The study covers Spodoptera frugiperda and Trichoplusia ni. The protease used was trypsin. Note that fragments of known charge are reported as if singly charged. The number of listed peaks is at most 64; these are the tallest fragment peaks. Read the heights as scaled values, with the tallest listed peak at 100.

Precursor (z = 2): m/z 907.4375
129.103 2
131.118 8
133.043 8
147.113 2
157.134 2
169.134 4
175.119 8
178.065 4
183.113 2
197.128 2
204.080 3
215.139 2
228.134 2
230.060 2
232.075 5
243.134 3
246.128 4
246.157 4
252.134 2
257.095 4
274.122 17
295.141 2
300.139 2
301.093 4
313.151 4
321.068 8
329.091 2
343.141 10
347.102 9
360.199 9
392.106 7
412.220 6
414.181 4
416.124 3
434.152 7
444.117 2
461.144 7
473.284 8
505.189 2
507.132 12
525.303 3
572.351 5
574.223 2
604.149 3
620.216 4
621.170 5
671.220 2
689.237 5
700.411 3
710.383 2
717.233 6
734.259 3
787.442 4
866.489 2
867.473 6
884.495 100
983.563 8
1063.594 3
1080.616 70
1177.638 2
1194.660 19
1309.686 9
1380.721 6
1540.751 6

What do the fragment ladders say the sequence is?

The precursor m/z of 907.4375 at charge 2+ translates to a neutral mass of 1812.860 Da.

y ions in order from the C-terminus, measured from water plus a proton (19.018):
y1 175.119: +156.101 = R
y2 246.157: +71.038 = A
y3 360.199: +114.042 = N
y4 473.284: +113.085 = L/I
y5 572.351: +99.067 = V
y6 700.411: +128.060 = Q
y7 787.442: +87.031 = S
y8 884.495: +97.053 = P
y9 983.563: +99.068 = V
y10 1080.616: +97.053 = P
y11 1194.660: +114.044 = N
y12 1309.686: +115.026 = D
y13 1380.721: +71.035 = A
y14 1540.751: +160.030 = C(+57.02)
From the last y ion to the intact peptide (MH+): 273.12 = possibly C(+57.02) + L/I, or S + W

In the b series, reading runs from the N-terminus and begins at a proton (1.007):
b2 274.122: +273.115 = possibly C(+57.02) + L/I, or S + W
b3 434.152: +160.030 = C(+57.02)
b4 505.189: +71.037 = A
b5 620.216: +115.027 = D
b6 734.259: +114.043 = N

Partial sequence: {273.115}C[Carbamidomethyl]ADNPVPSQVLNAR. Leu and Ile weigh the same, so both are written L.

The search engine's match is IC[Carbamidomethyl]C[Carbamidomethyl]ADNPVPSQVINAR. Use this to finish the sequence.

- IC[Carbamidomethyl]: calculated 273.115, observed 273.115
Whole peptide: calculated 1812.861 Da, measured 1812.860.

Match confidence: 99%
Annotated peaks: {"884.495": "y8+", "1080.616": "y10+", "1194.660": "y11+", "274.122": "b2+", "507.132": "int. C[Carbamidomethyl]C[Carbamidomethyl]AD", "1309.686": "y12+", "347.102": "int. C[Carbamidomethyl]AD", "360.199": "y3+", "321.068": "int. C[Carbamidomethyl]C[Carbamidomethyl]", "133.043": "imm C(cam)", "473.284": "y4+", "175.119": "y1+", "983.563": "y9+", "461.144": "int. C[Carbamidomethyl]ADN", "392.106": "int. C[Carbamidomethyl]C[Carbamidomethyl]A", "434.152": "b3+", "867.473": "y8-NH3+", "717.233": "b6-NH3+", "1540.751": "y14+", "1380.721": "y13+", "412.220": "int. VPSQ", "232.075": "int. C[Carbamidomethyl]A", "572.351": "y5+", "246.157": "y2+", "620.216": "b5+", "787.442": "y7+", "313.151": "int. PSQ", "169.134": "int. PV-CO", "246.128": "a2+", "1063.594": "y10-NH3+", "734.259": "b6+", "204.080": "int. C[Carbamidomethyl]A-CO", "700.411": "y6+", "525.303": "int. PSQVI", "197.128": "int. PV", "1177.638": "y11-NH3+", "866.489": "y8-H2O+", "295.141": "int. PSQ-H2O", "228.134": "int. QV", "505.189": "b4+"}